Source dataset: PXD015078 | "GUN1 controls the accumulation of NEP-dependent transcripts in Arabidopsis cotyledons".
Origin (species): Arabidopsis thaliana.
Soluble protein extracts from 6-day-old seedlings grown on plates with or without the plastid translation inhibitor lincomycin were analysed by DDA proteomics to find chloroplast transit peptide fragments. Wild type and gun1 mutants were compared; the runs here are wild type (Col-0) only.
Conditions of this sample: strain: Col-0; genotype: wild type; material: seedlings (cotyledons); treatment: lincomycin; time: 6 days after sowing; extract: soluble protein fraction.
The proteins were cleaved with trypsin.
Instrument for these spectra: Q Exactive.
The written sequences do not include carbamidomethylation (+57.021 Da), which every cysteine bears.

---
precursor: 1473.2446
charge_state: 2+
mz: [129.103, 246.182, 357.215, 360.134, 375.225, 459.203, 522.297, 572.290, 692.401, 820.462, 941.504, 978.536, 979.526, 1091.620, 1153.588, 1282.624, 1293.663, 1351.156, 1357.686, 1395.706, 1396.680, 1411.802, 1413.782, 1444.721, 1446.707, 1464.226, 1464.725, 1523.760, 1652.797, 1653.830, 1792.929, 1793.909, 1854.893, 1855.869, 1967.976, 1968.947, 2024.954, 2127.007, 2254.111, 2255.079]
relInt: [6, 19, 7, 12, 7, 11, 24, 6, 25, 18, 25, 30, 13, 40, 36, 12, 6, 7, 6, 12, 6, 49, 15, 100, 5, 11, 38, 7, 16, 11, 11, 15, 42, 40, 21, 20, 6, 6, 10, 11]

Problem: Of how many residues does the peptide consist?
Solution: Its length is 28 residues.

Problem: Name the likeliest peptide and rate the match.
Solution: ACGAVIVNRPDELQESDIGTGAGLFEVK - secure

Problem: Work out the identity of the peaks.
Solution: 246.18 [y_2], 375.23 [y_3], 522.30 [y_4], 692.40 [y_6], 820.46 [y_8], 978.54 [y_10], 1091.62 [y_11], 1293.66 [y_13], 1792.93 [y_17], 1357.69 [y_26(2+)], 360.13 [b_4], 459.20 [b_5], 572.29 [b_6], 941.50 [b_9], 1153.59 [b_11], 1282.62 [b_12], 1395.71 [b_13], 1523.76 [b_14], 1652.80 [b_15], 1854.89 [b_17], 1967.98 [b_18], 2024.95 [b_19], 2254.11 [b_22], 129.10 [y_1-H2O], 357.22 [y_3-H2O], 1464.23 [prec-H2O(2+)], 1464.73 [prec-NH3(2+)]

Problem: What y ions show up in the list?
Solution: y2, y3, y4, y6, y8, y10, y11, y13, y17 and y26.

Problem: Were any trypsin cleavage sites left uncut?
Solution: Missed sites: 0.

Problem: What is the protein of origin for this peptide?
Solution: T-complex protein 1 subunit gamma (CCT3, Q84WV1), residues 326 to 353 (not unique: other genes encoding it, 1).

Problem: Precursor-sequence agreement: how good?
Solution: Taking 1473.2373 as the calculated m/z, the error equals +5.0 ppm.